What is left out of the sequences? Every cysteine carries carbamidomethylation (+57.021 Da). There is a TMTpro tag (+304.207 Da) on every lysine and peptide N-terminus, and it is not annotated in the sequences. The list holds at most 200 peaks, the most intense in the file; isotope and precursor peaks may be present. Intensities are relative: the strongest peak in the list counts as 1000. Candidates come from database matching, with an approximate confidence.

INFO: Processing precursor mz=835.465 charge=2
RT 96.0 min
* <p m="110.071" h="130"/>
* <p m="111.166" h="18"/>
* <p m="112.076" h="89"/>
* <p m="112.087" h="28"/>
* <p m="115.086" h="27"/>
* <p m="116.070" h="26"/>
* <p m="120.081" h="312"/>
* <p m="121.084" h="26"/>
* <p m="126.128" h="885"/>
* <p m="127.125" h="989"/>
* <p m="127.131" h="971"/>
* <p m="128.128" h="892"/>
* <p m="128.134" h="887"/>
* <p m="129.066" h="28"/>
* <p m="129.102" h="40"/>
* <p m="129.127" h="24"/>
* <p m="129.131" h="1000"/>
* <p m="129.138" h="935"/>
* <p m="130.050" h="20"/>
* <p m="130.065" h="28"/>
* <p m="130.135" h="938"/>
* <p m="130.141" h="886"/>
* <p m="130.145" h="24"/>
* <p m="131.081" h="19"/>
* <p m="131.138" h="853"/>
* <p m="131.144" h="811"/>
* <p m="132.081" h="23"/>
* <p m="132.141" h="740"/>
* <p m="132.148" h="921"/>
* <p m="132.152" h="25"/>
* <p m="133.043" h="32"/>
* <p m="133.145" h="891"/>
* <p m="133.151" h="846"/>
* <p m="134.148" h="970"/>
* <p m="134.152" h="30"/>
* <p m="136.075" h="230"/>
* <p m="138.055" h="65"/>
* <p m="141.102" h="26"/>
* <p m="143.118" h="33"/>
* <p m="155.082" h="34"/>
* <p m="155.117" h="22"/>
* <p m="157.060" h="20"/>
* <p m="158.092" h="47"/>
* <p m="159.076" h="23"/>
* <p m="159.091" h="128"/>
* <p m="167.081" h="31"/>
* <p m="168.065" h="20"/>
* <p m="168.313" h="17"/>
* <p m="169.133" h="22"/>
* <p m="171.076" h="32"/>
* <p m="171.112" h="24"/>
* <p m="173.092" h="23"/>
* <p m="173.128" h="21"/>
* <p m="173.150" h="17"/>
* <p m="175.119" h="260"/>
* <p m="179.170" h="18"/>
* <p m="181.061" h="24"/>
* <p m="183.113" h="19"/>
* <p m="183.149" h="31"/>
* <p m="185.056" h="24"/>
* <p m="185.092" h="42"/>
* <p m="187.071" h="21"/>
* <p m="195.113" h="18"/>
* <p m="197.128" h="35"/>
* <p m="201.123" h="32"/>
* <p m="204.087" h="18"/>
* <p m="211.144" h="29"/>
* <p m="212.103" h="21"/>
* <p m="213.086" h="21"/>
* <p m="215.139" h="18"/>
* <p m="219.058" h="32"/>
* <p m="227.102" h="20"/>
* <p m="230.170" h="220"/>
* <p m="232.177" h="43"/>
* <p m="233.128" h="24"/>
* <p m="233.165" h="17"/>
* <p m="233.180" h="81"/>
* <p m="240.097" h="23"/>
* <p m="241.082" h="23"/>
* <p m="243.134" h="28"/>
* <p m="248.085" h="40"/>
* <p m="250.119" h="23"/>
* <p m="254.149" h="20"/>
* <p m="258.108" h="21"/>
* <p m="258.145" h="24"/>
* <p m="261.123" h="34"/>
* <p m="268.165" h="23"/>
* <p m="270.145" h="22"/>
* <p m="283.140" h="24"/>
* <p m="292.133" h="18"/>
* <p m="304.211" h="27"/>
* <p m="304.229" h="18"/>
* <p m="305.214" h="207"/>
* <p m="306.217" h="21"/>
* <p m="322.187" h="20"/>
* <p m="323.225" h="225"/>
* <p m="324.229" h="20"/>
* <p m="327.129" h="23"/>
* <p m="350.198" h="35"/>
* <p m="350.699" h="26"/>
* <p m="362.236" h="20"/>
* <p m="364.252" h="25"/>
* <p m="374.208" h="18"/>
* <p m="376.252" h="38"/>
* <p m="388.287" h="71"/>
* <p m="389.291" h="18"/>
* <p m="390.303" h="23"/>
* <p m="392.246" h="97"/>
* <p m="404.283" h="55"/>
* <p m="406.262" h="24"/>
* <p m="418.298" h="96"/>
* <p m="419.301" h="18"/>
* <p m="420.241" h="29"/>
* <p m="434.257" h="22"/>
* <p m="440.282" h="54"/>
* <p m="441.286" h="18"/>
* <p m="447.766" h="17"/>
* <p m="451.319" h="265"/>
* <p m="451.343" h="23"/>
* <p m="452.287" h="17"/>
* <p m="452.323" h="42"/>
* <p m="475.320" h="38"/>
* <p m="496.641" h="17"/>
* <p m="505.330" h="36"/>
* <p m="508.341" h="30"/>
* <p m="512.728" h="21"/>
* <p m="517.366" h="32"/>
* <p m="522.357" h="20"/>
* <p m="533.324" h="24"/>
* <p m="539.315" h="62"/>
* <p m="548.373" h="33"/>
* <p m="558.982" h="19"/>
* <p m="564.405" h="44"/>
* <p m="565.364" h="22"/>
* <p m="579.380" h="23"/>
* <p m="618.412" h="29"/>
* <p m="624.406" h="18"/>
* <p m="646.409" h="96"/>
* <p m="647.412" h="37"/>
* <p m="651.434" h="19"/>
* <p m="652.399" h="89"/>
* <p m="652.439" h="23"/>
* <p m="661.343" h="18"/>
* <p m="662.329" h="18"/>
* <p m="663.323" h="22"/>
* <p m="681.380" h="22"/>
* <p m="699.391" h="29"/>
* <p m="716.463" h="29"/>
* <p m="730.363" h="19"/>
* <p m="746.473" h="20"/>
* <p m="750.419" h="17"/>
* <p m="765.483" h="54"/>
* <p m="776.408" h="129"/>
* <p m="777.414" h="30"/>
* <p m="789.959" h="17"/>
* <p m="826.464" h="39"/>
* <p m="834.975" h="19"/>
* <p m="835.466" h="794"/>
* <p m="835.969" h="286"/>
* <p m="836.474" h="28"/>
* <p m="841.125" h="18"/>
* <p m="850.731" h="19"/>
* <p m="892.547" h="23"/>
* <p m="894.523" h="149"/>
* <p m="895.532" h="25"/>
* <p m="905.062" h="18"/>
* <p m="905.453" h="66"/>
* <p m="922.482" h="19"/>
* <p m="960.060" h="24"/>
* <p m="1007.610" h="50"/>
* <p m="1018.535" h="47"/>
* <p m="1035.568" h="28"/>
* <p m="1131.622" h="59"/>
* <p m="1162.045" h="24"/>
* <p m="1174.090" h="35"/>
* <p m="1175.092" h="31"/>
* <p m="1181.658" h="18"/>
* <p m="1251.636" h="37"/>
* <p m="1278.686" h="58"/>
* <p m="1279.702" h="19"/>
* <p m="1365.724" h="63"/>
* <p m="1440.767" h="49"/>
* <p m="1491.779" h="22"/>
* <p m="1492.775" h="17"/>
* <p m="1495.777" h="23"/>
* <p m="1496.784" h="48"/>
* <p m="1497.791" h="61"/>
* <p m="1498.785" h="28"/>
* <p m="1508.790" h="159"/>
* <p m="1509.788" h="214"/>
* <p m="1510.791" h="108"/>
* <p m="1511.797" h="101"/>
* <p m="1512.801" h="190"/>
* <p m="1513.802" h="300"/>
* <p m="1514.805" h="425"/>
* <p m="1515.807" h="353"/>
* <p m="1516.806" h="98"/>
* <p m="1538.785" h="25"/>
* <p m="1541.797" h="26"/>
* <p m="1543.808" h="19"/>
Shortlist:
* SFLIEIQCISR 0.99
PTMs: only the fixed ones | Chemical formula: C68[13C]7H125N17[15N]2O21S | Intensity explained: 71% | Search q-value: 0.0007 | From protein: Caveolin-1 (CAV1, Q03135) | Residues: 136-146 | Organism: Homo sapiens | Neutral mass: 1668.915 Da
Fragment annotation: 112.087 (immonium R-NH3); 120.081 (immonium F); 121.084 (immonium F isotope); 126.128 (tag reporter); 127.125 (tag reporter); 127.131 (tag reporter); 128.128 (tag reporter); 128.134 (tag reporter); 129.127 (tag reporter); 129.131 (tag reporter); 129.138 (tag reporter); 130.135 (tag reporter); 130.141 (tag reporter); 130.145 (tag reporter); 131.138 (tag reporter); 131.144 (tag reporter); 132.141 (tag reporter); 132.148 (tag reporter); 132.152 (tag reporter); 133.043 (immonium C(cam)); 133.145 (tag reporter); 133.151 (tag reporter); 134.148 (tag reporter); 134.152 (tag reporter); 158.092 (y1-NH3); 175.119 (y1); 305.214 (whole tag); 306.217 (whole tag isotope); 364.252 (a1); 392.246 (b1); 539.315 (b2); 624.406 (a3); 652.399 (b3); 663.323 (y5); 765.483 (b4); 776.408 (y6); 777.414 (y6 isotope); 826.464 (parent-H2O^2); 835.466 (parent^2); 835.969 (parent^2 isotope); 836.474 (parent^2 2nd isotope); 894.523 (b5); 895.532 (b5 isotope); 905.453 (y7); 1007.610 (b6); 1018.535 (y8); 1131.622 (y9); 1278.686 (y10)

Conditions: Organism(s): Homo sapiens. Digestion enzyme: trypsin. Instrument: Orbitrap Exploris 480, HCD.